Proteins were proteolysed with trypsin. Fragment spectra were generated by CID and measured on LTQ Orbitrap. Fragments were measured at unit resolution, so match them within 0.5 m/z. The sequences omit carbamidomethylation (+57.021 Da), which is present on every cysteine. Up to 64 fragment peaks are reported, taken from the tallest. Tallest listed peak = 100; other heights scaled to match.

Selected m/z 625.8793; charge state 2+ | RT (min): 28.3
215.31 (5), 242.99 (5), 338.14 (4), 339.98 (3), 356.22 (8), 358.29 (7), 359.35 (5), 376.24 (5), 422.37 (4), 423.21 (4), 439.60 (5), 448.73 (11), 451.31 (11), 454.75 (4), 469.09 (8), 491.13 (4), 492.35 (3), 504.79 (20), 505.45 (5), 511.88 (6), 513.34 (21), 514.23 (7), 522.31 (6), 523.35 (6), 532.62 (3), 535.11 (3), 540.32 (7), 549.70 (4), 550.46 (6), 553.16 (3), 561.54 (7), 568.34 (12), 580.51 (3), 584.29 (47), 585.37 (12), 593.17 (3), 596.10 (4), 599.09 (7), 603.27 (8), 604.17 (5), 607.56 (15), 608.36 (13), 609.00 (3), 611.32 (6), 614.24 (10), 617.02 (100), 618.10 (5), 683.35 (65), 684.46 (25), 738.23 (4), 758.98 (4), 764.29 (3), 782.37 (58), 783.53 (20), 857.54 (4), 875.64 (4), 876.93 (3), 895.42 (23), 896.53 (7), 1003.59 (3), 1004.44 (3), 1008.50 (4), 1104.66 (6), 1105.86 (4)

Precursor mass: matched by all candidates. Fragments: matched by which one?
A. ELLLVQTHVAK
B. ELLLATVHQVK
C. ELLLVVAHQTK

Option C: ELLLVVAHQTK. Match counts for b and y ions: 14 for A, 13 for B and 19 for C.

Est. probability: 0.99
Peak assignments:
ion	m/z
b3-18	338.14
b3	356.22
y3	376.24
y8^2	448.73
b4-18	451.31
b4	469.09
y9^2	504.79
y4	513.34
y4 iso1	514.23
a5	540.32
b5	568.34
y5	584.29
y5 iso1	585.37
prec-18^2	617.02
y6	683.35
y6 iso1	684.46
y7	782.37
y7 iso1	783.53
b8-18	857.54
b8	875.64
y8	895.42
y8 iso1	896.53
b9	1003.59
y9	1008.50